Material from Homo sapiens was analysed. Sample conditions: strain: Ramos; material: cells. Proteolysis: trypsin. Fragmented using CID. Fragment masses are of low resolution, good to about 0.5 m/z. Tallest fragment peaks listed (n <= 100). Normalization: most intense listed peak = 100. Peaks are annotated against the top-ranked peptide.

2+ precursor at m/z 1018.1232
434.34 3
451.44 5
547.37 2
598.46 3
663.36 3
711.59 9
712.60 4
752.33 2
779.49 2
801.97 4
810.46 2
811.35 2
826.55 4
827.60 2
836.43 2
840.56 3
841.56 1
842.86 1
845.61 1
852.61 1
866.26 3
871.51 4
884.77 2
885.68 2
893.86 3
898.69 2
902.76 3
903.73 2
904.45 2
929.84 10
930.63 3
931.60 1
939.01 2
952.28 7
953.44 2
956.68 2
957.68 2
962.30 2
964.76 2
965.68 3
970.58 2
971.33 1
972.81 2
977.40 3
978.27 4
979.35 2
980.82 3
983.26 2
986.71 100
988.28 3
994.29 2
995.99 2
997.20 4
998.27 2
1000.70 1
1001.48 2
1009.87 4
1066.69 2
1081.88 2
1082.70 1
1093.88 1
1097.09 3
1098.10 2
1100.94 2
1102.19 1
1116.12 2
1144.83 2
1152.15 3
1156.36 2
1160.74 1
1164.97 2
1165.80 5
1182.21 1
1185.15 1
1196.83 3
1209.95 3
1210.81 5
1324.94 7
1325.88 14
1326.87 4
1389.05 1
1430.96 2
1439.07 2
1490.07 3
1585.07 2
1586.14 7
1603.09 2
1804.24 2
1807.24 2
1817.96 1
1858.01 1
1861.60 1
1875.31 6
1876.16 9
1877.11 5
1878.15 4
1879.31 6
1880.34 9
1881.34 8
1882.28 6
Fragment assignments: 451.44 y1; 598.46 y2; 711.59 y3; 826.55 y4; 547.37 b2; 1209.95 b5; 1324.94 b6; 712.60 y3 iso1; 827.60 y4 iso1
Possible peptides:
  [TMTpro]-ELTK[TMTpro]EDLFK[TMTpro]	high
Modified residues: a TMTpro tag on the N-terminus, a TMTpro tag on K4 and a TMTpro tag on K9
Monoisotopic mass: 2034.2183 Da
Mass error: +6.7 ppm
Cleavages seen: 5 of 8
Protein: Sororin (CDCA5, Q96FF9)
Protein's organism: Homo sapiens
Precursor neutral mass: 2034.232 Da
Order not fixed by the main ion series: E1-L2, T3-E5